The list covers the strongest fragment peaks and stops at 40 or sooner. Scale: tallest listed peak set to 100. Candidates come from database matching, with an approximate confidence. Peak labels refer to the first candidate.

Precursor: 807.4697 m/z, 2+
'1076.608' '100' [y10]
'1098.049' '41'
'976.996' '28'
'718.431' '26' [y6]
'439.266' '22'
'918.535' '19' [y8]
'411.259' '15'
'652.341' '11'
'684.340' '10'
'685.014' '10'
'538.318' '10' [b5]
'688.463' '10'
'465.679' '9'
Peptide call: (pyro)-QTILVSATVPFSVIR (prob. 60%)
Measured neutral mass: 1612.925 Da

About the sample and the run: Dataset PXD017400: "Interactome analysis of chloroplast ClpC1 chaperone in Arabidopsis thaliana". Sample: Arabidopsis thaliana. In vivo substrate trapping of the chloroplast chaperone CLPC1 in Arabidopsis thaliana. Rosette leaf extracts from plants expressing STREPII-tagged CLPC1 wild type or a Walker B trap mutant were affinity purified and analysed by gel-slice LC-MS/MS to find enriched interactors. Strep-Tactin XT affinity purification, SDS-PAGE, 6 gel slices per lane, in-gel trypsin digestion, nanoLC C18 100 min gradient, Q Exactive data-dependent MS/MS. Recorded for this sample: material: rosette leaf, StrepTactin affinity eluate. Digest: trypsin. Mass spectrometer used: Q Exactive.